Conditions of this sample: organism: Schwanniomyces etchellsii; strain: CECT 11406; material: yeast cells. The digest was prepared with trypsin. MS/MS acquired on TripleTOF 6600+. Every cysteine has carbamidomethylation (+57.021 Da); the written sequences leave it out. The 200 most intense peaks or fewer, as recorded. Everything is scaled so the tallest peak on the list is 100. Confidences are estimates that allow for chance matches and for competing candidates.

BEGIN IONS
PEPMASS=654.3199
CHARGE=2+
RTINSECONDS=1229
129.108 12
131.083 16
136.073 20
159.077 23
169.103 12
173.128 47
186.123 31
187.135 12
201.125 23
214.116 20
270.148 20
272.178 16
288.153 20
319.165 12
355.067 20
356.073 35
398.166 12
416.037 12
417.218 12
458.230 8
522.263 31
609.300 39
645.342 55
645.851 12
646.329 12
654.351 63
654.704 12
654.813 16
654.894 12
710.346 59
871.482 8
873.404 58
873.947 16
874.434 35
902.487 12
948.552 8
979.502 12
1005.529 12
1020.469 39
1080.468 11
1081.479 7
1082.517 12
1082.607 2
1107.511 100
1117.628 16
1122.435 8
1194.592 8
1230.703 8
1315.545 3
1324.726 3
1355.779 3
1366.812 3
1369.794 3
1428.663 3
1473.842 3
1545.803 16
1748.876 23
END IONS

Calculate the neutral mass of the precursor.
The value is 1306.625 Da, the product of (m/z − 1.00728) and 2.

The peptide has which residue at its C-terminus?
It is arginine (R).

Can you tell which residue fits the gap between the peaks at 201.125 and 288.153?
Spacing 87.028 -> serine (S), residue mass 87.032.

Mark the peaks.
136.073 → imm Y
173.128 → a2+
201.125 → b2+
270.148 → b3-H2O+
288.153 → b3+
417.218 → b4-H2O+
522.263 → y4+
609.300 → y5+
710.346 → y6+
873.404 → y7+
1020.469 → y8+
1107.511 → y9+

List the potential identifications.
SISFYTSPYSR
Conf.: 99%

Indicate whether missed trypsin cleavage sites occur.
No missed sites.

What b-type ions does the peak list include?
b2 and b3.

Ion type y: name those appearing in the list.
y4, y5, y6, y7, y8 and y9.

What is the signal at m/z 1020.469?
m/z 1020.469 is assigned as y8+, that is, the last 8 residues (FYTSPYSR), charge 1+.